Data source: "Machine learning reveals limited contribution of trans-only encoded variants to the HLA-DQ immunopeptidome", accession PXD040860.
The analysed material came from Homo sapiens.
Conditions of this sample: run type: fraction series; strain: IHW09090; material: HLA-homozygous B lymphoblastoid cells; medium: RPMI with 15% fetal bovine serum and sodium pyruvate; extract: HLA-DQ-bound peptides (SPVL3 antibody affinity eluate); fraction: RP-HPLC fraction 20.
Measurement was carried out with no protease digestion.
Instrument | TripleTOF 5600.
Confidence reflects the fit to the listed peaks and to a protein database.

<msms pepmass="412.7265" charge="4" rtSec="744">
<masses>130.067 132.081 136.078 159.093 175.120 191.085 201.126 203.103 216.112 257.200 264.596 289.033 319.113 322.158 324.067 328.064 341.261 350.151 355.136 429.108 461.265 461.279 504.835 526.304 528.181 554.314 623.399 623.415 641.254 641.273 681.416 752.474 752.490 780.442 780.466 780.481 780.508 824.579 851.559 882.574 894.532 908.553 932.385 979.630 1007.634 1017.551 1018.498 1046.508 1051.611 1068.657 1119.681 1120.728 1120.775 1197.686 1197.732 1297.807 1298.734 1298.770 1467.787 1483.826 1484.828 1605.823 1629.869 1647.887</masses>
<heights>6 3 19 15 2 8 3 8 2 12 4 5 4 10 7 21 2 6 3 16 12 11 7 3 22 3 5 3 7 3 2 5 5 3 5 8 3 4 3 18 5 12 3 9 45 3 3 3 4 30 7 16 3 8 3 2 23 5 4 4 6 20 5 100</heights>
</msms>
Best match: YWTEWGGKPRIVR
P(correct): 99%
Not ruled out: none in contention
Mass error: +5.3 ppm | Intensity explained: 41% | Cleavages seen: 6 of 12 | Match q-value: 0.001 | Source protein: Low-density lipoprotein receptor-related protein 5 (LRP5, O75197) | Residues: 776-788 | Organism: Homo sapiens | Observed mass: 1646.877 Da | Residues the ladder does not order: G6-V12
Fragment ions:
immonium Y 136.08
immonium W 159.09
y1 175.12
a2 322.16
b2 350.15
y9-NH3(2+) 526.30
y5-NH3 623.40
y8 882.57
y9-NH3 1051.61
y9 1068.66
y10 1197.69
y11 1298.73
y12-NH3 1467.79
y12 1484.83
parent 1647.89